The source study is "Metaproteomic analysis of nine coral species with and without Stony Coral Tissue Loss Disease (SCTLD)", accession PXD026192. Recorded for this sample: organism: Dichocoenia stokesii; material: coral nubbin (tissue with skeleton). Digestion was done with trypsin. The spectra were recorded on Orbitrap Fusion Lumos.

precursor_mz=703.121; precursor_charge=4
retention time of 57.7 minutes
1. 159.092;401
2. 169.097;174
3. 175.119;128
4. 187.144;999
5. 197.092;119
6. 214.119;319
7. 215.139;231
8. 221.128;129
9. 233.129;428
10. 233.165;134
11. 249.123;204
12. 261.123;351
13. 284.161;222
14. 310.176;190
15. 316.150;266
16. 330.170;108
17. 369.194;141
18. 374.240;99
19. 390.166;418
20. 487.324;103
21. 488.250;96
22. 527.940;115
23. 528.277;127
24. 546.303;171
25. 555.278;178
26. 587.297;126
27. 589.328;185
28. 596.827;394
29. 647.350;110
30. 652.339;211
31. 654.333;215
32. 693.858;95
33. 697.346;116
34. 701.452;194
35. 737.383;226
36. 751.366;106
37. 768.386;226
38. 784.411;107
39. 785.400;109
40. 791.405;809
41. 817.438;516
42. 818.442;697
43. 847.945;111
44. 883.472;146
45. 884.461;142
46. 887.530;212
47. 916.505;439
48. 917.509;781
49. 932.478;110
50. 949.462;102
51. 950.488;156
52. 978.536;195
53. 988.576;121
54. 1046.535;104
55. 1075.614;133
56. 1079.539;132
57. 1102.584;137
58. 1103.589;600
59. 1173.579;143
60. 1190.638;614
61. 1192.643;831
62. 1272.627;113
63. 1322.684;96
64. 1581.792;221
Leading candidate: VNPDGTLAVTFIPYEPGEHLIHVYK (90%)
Modifications: none
Elemental formula: C132H197N31O37
Backbone bonds with an ion: 8 of 24
Order not fixed by the main ion series: V1-N2, P3-L7, V9-F11, P13-E15, P16-I21, H22-V23, Y24-K25
Assigned peaks: 197.092 (b2-NH3), 214.119 (b2), 310.176 (y2), 390.166 (internal PYE), 527.940 (y13^3), 528.277 (y13^3 M+1), 546.303 (y4), 555.278 (internal PDGTLA), 596.827 (y10^2), 647.350 (internal PGEHLI), 652.339 (y11-H2O^2), 697.346 (b7), 751.366 (b8-NH3), 768.386 (b8), 791.405 (y13^2), 847.945 (y14^2), 950.488 (b10-H2O), 1192.643 (y10), 1581.792 (y13)